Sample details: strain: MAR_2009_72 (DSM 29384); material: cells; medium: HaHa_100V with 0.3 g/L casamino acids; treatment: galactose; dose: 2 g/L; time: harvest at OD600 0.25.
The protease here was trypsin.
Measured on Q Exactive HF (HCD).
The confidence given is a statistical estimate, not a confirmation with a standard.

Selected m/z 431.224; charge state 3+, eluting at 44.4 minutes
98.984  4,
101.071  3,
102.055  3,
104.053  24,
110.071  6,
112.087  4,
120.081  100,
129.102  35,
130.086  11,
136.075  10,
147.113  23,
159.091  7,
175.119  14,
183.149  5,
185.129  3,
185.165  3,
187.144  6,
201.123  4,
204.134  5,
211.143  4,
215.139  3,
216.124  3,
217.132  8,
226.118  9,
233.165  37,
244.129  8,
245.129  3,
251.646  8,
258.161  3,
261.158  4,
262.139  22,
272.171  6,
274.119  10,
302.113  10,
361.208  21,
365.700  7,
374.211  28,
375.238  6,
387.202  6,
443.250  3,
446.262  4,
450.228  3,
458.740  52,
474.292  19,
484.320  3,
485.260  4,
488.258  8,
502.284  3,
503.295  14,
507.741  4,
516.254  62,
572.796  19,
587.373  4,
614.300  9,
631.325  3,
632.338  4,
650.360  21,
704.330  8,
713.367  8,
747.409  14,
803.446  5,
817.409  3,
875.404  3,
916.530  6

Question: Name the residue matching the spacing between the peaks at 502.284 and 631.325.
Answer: The interval measures 129.041 and matches glutamate (E), residue mass 129.043.

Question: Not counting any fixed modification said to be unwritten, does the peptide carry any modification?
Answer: No, nothing to report.

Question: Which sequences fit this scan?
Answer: FIDWVEGNRR (secure, 99%)

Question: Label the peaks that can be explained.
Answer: 102.06 = imm E | 112.09 = imm R-NH3 | 120.08 = imm F | 159.09 = imm W | 175.12 = y1 | 233.17 = a2 | 251.65 = y4^2 | 261.16 = b2 | 274.12 = DW-CO internal | 302.11 = DW internal | 365.70 = y6^2 | 450.23 = y7-NH3^2 | 458.74 = y7^2 | 485.26 = y4-NH3 | 502.28 = y4 | 507.74 = y8-NH3^2 | 516.25 = y8^2 | 572.80 = y9^2 | 614.30 = y5-NH3 | 631.33 = y5 | 713.37 = y6-NH3
Further peaks fit a co-eluting peptide: MDKIDTLIVDK/3 at m/z 430.90, with 147.11 = y1 | 262.14 = y2 | 361.21 = y3 | 474.29 = y4 | 587.37 = y5 | 704.33 = b6 | 803.45 = y7 | 817.41 = b7 | 916.53 = y8